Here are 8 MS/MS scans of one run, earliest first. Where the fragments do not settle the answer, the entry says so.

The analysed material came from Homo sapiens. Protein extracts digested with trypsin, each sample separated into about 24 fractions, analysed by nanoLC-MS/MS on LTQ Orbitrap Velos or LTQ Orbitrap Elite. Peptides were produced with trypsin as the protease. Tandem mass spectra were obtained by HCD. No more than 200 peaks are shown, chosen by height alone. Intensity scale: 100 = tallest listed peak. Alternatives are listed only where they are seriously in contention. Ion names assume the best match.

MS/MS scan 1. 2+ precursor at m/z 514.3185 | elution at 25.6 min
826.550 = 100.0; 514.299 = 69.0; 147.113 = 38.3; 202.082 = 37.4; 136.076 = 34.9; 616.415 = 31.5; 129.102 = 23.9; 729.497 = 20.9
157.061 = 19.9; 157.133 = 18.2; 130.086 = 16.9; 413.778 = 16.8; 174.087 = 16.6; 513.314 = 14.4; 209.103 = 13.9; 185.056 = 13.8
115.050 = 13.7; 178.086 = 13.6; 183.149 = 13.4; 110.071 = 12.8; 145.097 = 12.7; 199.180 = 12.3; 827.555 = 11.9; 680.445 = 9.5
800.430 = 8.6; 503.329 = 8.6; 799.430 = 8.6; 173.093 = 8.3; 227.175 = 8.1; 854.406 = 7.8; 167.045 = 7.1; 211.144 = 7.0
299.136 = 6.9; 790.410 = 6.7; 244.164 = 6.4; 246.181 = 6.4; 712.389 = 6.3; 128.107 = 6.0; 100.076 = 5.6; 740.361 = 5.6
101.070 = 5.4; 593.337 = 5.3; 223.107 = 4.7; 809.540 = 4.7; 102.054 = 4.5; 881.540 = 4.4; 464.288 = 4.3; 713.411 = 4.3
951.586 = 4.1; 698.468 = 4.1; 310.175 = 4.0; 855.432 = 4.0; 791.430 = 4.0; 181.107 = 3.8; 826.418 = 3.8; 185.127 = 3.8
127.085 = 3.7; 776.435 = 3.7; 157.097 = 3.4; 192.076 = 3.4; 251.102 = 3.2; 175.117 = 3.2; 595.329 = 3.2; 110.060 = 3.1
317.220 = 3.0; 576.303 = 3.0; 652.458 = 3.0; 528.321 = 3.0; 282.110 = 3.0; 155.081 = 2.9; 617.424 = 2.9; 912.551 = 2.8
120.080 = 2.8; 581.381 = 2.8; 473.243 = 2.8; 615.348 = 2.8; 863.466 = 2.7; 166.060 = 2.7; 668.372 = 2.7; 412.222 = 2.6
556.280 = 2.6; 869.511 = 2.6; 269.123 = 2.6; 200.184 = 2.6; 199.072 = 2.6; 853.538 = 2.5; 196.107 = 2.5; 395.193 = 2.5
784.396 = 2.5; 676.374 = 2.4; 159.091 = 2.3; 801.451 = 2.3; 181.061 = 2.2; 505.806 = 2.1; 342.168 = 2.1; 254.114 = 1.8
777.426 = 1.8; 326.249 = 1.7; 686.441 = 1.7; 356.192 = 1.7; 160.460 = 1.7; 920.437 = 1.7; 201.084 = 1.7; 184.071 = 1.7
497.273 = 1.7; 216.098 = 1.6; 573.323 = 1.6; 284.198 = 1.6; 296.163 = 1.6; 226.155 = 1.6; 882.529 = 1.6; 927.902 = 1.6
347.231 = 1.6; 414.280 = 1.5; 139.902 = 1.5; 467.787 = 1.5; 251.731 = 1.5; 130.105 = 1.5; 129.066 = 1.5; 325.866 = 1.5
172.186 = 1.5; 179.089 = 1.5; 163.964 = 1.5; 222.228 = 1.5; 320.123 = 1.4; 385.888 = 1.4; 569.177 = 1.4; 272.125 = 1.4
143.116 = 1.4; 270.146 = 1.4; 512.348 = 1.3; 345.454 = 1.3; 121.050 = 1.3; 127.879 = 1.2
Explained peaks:
147.113,y1
246.181,y2
347.231,y3
503.329,y4
616.415,y5
729.497,y6
826.550,y7
413.778,y7^2+
202.082,b2
299.136,b3
412.222,b4
129.102,y1-H2O
130.086,y1-NH3
184.071,b2-H2O
185.056,b2-NH3
282.110,b3-NH3
395.193,b4-NH3
174.087,a2
505.806,precursor-NH3^2+
183.149,internal-PI-CO
199.180,internal-II-CO
211.144,internal-PI
227.175,internal-II
680.445,internal-PIIRTV
130.105,y1-H2O isotope
200.184,internal-II-CO isotope
414.280,y7^2+ isotope
827.555,y7 isotope
Call: SNPIIRTVK (0.99)
PTMs: none | Chemical formula: C45H82N14O13 | Theoretical neutral mass: 1026.6186 Da | Protein's organism: Homo sapiens

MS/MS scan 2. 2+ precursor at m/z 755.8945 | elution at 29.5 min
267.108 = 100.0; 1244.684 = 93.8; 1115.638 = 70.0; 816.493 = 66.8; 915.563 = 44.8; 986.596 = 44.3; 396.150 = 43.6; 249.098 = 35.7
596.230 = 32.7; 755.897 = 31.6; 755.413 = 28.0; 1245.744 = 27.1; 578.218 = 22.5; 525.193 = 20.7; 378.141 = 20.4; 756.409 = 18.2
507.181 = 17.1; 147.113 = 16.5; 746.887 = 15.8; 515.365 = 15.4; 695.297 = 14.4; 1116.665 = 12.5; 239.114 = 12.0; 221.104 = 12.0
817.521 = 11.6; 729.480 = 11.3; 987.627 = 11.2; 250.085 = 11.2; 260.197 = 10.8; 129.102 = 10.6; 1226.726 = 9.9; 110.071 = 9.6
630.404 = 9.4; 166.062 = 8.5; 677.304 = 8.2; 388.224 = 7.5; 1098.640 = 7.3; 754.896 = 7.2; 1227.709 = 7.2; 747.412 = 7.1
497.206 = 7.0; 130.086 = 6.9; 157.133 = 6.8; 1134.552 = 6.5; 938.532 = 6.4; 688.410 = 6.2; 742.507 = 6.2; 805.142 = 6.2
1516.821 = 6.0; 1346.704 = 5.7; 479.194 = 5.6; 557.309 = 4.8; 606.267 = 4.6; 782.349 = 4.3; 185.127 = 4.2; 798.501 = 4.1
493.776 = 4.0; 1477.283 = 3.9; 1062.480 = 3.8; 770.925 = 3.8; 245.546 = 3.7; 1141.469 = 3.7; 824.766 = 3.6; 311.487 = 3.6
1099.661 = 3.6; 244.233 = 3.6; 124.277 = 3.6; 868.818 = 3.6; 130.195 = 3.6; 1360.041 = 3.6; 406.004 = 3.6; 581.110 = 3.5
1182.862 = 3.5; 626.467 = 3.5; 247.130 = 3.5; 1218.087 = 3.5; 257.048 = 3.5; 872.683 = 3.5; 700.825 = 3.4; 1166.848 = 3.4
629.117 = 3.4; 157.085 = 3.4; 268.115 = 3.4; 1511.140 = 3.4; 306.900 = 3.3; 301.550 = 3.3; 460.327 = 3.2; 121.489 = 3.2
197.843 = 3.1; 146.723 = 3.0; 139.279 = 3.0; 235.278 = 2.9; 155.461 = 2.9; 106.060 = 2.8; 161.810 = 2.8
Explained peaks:
147.113,y1
260.197,y2
515.365,y4
816.493,y7
915.563,y8
986.596,y9
1115.638,y10
1244.684,y11
267.108,b2
396.150,b3
525.193,b4
596.230,b5
695.297,b6
129.102,y1-H2O
130.086,y1-NH3
249.098,b2-H2O
378.141,b3-H2O
507.181,b4-H2O
578.218,b5-H2O
239.114,a2
746.887,precursor-H2O^2+
755.897,precursor^2+
110.071,H immonium
Call: EHEEAVSVDRVLK (0.99)
PTMs: none | Chemical formula: C64H107N19O23 | Theoretical neutral mass: 1509.7787 Da | Protein's organism: Homo sapiens

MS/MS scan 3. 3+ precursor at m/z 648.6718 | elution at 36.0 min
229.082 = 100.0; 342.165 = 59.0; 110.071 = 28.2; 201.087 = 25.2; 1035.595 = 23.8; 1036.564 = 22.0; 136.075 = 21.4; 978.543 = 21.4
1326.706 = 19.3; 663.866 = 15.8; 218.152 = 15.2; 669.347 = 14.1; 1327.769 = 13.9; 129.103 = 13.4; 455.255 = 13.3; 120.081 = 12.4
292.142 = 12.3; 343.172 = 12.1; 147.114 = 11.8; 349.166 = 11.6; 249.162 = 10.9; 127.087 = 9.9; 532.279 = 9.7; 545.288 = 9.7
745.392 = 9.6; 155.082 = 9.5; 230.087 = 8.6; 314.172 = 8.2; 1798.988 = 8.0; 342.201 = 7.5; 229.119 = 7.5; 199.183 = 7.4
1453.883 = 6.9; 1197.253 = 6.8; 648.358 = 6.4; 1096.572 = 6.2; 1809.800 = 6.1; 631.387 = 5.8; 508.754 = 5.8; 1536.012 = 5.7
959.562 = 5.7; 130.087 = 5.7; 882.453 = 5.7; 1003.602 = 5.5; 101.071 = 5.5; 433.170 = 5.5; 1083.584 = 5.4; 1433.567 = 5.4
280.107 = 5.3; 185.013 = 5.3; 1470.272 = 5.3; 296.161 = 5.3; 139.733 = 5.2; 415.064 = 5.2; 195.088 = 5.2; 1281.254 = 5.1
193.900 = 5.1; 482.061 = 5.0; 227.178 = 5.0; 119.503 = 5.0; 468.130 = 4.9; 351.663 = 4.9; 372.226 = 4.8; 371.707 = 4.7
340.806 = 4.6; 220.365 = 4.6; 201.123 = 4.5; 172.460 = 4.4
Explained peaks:
147.114,y1
218.152,y2
532.279,y5
669.347,y6
978.543,y9
1326.706,y13
663.866,y13^2+
745.392,y14^2+
229.082,b2
342.165,b3
455.255,b4
129.103,y1-H2O
130.087,y1-NH3
201.123,y2-NH3
201.087,a2
314.172,a3
127.087,internal-PG-CO
155.082,internal-PG
195.088,internal-GH
199.183,internal-II-CO
227.178,internal-II
229.119,internal-DI
292.142,internal-PGH
349.166,internal-PGHG
545.288,internal-PGHGPV
110.071,H immonium
136.075,Y immonium
230.087,b2 isotope
343.172,b3 isotope
Call: [Acetyl]-ADIIYPGHGPVIHNAEAK (0.90)
PTMs: acetylation on the N-terminus | Chemical formula: C88H134N24O26 | Theoretical neutral mass: 1942.9901 Da | Protein's organism: Homo sapiens

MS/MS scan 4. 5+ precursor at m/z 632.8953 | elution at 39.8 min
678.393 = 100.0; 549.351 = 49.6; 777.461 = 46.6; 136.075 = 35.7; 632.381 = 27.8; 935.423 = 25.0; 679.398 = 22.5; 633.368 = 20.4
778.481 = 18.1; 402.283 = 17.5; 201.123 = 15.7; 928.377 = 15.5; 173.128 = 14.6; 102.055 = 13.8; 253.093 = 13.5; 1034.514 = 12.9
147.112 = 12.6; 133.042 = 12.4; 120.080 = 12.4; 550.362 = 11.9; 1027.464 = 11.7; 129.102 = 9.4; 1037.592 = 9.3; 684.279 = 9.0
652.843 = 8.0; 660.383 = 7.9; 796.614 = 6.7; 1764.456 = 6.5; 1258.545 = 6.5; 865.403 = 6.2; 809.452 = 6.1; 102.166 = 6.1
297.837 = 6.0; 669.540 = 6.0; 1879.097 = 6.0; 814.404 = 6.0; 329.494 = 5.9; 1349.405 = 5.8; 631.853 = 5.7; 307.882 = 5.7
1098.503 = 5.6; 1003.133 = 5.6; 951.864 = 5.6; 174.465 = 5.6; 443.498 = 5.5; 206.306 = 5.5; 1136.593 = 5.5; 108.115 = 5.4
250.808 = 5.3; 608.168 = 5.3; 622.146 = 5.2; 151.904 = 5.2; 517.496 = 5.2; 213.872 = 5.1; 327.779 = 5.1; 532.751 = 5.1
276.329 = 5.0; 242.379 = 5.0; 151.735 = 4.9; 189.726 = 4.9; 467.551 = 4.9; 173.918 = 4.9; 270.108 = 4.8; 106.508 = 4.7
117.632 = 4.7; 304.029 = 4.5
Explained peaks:
147.112,y1
402.283,y3
549.351,y4
678.393,y5
777.461,y6
253.093,b2
129.102,y1-H2O
660.383,y5-H2O
270.108,b4-NH3^2+
102.055,E immonium
120.080,F immonium
133.042,C(cam) immonium
136.075,Y immonium
679.398,y5 isotope
Call: DHM[Oxidation]REAGDVC[Carbamidomethyl]YADVYRDGTGVVEFVRK (0.60)

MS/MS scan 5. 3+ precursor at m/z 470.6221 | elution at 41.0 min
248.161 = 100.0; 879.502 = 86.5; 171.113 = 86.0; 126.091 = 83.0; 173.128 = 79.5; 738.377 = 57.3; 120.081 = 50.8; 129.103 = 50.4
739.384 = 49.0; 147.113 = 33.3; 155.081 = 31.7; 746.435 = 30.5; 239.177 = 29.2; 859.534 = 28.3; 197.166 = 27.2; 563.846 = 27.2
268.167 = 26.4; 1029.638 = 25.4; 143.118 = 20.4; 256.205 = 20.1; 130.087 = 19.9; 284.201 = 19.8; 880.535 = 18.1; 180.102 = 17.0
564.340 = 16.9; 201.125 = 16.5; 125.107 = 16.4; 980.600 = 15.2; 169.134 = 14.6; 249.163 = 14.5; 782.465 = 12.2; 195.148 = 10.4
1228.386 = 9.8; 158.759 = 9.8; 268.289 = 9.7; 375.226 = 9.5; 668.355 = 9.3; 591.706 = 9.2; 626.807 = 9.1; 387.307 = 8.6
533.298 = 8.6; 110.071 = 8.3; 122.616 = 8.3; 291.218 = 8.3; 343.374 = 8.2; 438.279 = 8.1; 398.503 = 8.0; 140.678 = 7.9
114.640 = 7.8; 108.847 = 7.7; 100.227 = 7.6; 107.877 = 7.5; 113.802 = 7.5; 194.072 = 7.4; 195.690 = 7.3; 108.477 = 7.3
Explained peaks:
147.113,y1
248.161,y2
533.298,y5
563.846,y11^2+
171.113,b1
284.201,b2
438.279,b4
129.103,y1-H2O
130.087,y1-NH3
1029.638,b10-H2O
143.118,a1
256.205,a2
268.167,internal-LPG
249.163,y2 isotope
Call: [Acetyl]-KLPGIIGRIGDTK (0.99)
PTMs: acetylation on the N-terminus | Chemical formula: C63H112N18O18 | Theoretical neutral mass: 1408.8402 Da | Protein's organism: Homo sapiens

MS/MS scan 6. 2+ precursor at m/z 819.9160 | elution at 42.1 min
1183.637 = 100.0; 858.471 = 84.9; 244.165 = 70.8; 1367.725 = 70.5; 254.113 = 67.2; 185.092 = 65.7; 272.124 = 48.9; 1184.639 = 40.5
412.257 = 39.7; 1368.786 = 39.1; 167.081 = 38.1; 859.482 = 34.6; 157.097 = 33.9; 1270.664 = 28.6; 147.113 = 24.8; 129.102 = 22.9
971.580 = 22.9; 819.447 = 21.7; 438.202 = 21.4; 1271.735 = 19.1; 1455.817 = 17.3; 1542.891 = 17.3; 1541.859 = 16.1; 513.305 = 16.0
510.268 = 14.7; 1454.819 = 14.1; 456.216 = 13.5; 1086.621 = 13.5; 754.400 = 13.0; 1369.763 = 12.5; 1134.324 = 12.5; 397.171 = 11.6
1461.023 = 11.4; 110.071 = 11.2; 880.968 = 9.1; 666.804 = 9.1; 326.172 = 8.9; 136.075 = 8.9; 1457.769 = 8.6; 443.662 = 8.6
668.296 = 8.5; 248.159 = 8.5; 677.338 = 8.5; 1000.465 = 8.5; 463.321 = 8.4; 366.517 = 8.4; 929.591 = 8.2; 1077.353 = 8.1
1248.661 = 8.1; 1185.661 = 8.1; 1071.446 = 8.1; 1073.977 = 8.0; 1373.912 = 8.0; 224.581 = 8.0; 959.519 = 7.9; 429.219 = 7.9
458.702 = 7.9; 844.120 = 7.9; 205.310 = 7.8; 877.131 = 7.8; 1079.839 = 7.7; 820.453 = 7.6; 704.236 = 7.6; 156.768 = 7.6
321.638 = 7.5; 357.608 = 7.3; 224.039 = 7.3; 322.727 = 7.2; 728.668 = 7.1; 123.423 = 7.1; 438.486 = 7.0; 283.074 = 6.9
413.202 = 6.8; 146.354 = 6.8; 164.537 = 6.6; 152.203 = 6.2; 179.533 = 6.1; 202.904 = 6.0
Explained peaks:
147.113,y1
244.165,y2
412.257,y4
513.305,y5
858.471,y8
1183.637,y11
1270.664,y12
1367.725,y13
185.092,b2
272.124,b3
456.216,b5
668.296,b7
129.102,y1-H2O
167.081,b2-H2O
254.113,b3-H2O
438.202,b5-H2O
157.097,a2
326.172,internal-PDL
397.171,internal-PSPD
413.202,internal-SPDL
859.482,y8 isotope
1184.639,y11 isotope
Call: PSSPSPDLPFTTPAPK (0.99)
PTMs: none | Chemical formula: C75H115N17O24 | Theoretical neutral mass: 1637.8301 Da | Protein's organism: Homo sapiens

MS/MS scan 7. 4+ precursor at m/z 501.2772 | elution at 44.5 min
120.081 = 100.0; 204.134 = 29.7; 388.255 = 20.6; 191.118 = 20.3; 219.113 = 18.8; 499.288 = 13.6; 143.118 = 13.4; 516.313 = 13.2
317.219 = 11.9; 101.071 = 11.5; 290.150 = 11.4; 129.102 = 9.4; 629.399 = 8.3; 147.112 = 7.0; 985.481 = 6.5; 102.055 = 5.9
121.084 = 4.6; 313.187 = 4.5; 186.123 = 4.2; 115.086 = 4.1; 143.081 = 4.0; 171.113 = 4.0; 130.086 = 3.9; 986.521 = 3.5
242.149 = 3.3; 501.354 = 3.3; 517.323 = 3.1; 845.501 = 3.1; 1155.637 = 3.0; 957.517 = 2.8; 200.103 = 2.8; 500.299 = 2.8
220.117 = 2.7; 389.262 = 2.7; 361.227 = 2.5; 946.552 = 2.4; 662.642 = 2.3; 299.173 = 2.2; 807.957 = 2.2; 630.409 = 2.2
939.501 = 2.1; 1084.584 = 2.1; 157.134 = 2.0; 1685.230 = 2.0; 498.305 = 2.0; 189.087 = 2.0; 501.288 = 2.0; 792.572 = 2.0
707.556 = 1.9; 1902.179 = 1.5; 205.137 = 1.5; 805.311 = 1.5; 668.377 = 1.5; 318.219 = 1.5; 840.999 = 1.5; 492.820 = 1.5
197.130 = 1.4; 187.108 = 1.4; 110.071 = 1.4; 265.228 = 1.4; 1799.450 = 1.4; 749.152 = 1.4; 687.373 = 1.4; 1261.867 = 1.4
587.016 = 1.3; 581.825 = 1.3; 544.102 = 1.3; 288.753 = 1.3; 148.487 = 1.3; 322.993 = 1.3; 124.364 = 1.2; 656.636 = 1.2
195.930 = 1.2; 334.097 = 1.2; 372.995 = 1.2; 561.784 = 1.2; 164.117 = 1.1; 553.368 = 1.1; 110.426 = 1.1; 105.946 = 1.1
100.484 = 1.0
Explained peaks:
147.112,y1
204.134,y2
317.219,y3
388.255,y4
516.313,y5
629.399,y6
219.113,b2
290.150,b3
129.102,y1-H2O
130.086,y1-NH3
186.123,y2-H2O
187.108,y2-NH3
499.288,y5-NH3
191.118,a2
115.086,internal-AA-CO
143.081,internal-AA
143.118,internal-AV-CO
171.113,internal-AV
189.087,internal-TS
200.103,internal-QA
242.149,internal-LQ
299.173,internal-AAVG
313.187,internal-LQA
101.071,Q immonium
102.055,E immonium
110.071,H immonium
120.081,F immonium
121.084,F immonium isotope
205.137,y2 isotope
220.117,b2 isotope
318.219,y3 isotope
389.262,y4 isotope
Call: FAAVGFHRGLTSELQALGK (0.90)
PTMs: none | Chemical formula: C91H144N26O25 | Theoretical neutral mass: 2001.0796 Da | Protein's organism: Homo sapiens

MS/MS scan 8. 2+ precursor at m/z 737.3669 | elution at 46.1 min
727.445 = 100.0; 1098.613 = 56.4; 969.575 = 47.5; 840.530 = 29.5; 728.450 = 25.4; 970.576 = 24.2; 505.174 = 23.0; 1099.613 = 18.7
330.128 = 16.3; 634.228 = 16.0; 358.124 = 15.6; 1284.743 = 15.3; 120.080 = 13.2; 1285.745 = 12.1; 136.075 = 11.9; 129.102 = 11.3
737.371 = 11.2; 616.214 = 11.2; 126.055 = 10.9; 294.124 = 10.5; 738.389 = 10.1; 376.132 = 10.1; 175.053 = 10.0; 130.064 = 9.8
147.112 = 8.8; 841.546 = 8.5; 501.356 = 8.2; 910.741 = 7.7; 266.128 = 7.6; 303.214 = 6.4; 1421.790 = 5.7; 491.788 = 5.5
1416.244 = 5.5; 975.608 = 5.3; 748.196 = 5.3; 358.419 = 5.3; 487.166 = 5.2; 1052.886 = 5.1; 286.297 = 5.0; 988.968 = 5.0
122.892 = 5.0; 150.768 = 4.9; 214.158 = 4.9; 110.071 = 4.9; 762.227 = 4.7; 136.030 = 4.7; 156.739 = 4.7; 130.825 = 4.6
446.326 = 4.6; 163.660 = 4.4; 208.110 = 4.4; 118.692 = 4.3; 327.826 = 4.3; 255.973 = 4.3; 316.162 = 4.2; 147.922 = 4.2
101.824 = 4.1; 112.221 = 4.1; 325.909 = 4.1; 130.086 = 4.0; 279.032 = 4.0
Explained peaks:
147.112,y1
303.214,y2
501.356,y4
727.445,y6
840.530,y7
969.575,y8
1098.613,y9
376.132,b2
505.174,b3
129.102,y1-H2O
130.086,y1-NH3
358.124,b2-H2O
487.166,b3-H2O
737.371,precursor^2+
728.450,y6 isotope
970.576,y8 isotope
1099.613,y9 isotope
Call: [Acetyl]-M[Oxidation]WEELPEVVRK (0.90)
PTMs: acetylation on the N-terminus and oxidation on M1 | Chemical formula: C66H104N16O20S | Theoretical neutral mass: 1472.7334 Da | Protein's organism: Homo sapiens